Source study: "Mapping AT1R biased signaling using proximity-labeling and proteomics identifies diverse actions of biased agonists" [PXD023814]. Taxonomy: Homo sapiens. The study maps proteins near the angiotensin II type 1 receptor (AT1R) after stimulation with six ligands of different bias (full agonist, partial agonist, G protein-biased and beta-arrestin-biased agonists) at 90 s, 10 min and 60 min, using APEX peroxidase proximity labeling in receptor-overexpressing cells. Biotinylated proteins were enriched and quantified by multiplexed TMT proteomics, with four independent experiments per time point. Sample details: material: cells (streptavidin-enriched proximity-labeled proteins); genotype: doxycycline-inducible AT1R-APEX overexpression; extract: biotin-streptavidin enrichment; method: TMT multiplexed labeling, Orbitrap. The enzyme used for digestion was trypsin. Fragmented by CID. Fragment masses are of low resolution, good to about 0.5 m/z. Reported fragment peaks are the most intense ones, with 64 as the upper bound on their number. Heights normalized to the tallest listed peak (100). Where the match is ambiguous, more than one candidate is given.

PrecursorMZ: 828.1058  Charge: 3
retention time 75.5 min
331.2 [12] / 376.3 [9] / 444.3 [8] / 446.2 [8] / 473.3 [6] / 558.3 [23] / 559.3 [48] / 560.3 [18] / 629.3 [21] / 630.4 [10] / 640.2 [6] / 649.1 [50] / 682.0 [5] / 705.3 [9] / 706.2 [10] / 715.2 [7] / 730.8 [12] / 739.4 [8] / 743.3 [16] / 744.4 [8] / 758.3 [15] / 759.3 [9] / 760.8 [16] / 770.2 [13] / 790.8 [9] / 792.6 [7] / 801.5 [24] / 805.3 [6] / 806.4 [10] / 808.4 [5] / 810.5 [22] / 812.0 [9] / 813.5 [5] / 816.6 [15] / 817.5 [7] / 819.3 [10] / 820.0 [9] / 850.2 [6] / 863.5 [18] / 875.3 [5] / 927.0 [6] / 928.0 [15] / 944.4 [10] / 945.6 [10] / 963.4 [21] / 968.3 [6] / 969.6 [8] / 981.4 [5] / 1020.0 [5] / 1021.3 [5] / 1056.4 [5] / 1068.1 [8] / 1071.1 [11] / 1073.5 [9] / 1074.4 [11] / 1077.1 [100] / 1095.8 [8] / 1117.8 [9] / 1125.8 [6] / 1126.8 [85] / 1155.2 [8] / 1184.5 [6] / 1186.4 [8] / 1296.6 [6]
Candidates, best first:
* (tmt)-SEIPSPQSQLLEDAEANLVGR (confident, 99%)
PTMs: a TMT 6/10/11-plex tag on the N-terminus; Molecular formula: C103[13C]4H177N28[15N]O38; Calculated monoisotopic mass: 2481.2914 Da; Mass error: +1.7 ppm; Intensity explained: 34%; Bonds covered: 11 of 20; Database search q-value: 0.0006; Precursor neutral mass: 2481.296 Da; Order not shown by the fragments: S1-E2, P4-S5, P6-L10, D13-A14, V19-R21
Interpreted peaks:
y3 331.2
y4 444.3
b2 446.2
y5 558.3
b3 559.3
b3 isotope 560.3
y6 629.3
y6 isotope 630.4
b10^2 649.1
b11^2 or y13-H2O^2 705.3
b5 743.3
b5 isotope 744.4
y7 758.3
y7 isotope 759.3
y9 944.4
b16^2 963.4
b17^2 1020.0
y10 1073.5
b10 1296.6